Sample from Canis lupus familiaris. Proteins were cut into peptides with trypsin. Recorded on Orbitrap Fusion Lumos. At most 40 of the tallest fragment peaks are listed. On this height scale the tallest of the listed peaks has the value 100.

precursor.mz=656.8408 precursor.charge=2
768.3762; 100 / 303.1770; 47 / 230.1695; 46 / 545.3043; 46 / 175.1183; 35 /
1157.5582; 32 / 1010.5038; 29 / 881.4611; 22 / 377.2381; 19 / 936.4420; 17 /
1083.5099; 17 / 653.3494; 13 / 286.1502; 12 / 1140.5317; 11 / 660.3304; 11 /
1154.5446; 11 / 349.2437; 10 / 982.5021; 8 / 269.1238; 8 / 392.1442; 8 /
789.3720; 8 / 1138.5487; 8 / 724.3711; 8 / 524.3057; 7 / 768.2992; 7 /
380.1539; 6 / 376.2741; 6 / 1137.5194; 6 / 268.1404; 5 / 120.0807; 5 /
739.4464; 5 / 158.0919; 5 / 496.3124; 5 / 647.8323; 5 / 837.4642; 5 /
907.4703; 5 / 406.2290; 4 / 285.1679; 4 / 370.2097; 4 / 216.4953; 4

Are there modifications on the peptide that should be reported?
Yes (a TMT 6/10/11-plex tag on the N-terminus).

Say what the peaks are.
175.12 y(1) +R | 303.18 y(2) +Q | 545.30 y(4) +LE | 660.33 y(5) +D | 789.37 y(6) +E | 936.44 y(7) +F | 377.24 b(1) +(+229.16)-F | 524.31 b(2) +F | 653.35 b(3) +E | 768.38 b(4) +D | 881.46 b(5) +L | 1010.50 b(6) +E | 158.09 y(1)-NH3 | 285.17 y(2)-H2O | 286.15 y(2)-NH3 | 349.24 a(1) | 496.31 a(2) | 982.50 a(6) | 647.83 prec-H2O(2+) | 392.14 int. FED | 120.08 F immonium | 230.17 intact tag

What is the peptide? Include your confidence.
(+229.16)-FFEDLEQR (very strong, 99%)

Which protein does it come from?
Rho guanine nucleotide exchange factor 16 (ARHGEF16, A0A8C0M0U6), residues 441 to 448.

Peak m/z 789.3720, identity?
The m/z 789.3720 peak is y(6), meaning the last 6 residues (EDLEQR), charge 1+.

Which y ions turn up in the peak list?
y1, y2, y4, y5, y6 and y7.

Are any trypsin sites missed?
No.